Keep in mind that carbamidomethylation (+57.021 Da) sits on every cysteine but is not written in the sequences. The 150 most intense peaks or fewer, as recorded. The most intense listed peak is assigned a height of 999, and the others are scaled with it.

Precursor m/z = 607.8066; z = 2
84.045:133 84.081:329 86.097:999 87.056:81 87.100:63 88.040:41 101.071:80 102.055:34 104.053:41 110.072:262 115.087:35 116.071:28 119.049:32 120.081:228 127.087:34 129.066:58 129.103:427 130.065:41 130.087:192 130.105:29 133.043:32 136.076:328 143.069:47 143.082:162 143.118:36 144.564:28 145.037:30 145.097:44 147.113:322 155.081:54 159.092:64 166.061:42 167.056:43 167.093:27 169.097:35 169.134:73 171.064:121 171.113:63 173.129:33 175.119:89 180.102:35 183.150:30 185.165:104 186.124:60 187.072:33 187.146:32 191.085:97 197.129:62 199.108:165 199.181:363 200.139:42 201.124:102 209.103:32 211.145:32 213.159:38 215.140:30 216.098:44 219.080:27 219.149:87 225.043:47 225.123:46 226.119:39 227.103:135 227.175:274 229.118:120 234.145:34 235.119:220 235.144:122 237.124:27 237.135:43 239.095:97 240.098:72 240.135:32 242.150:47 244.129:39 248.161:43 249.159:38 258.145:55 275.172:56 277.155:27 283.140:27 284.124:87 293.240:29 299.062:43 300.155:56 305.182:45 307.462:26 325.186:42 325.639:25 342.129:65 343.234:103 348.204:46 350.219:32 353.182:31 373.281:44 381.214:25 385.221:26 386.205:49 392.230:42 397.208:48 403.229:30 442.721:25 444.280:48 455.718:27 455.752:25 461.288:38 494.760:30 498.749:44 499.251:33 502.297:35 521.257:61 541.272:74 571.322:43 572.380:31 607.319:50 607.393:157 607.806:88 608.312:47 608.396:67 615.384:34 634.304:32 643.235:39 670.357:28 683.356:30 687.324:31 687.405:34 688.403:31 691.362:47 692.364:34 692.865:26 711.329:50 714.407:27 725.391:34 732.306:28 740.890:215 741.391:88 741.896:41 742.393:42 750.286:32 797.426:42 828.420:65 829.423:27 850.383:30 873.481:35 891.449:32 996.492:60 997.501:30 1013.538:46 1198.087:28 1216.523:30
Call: PEDWDKTPVK, probability 85%; else other, probability 15%
Theoretical neutral mass: 1213.5979 Da
Bonds covered: 7 of 9
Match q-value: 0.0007
Peak identities:
m/z 129.10: y1-H2O
m/z 84.08: immonium K-NH3
m/z 147.11: y1
m/z 130.09: y1-NH3
m/z 199.11: a2
m/z 227.10: b2
m/z 84.05: immonium E-H2O
m/z 343.23: y3
m/z 607.81: precursor(2+)
m/z 342.13: b3
m/z 159.09: immonium W
m/z 444.28: y4
m/z 608.31: precursor(2+) M+1
m/z 88.04: immonium D
m/z 643.24: b5
m/z 873.48: y7
m/z 687.41: y6
m/z 102.06: immonium E
m/z 572.38: y5
m/z 688.40: y6 M+1
m/z 494.76: y8(2+)
m/z 130.11: y1-H2O M+1

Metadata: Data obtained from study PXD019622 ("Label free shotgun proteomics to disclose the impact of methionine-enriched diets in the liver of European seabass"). This one is from Dicentrarchus labrax. Conditions of this sample: material: liver; time: 85 days of feeding. enzyme=trypsin. Instrument for these spectra: Q Exactive.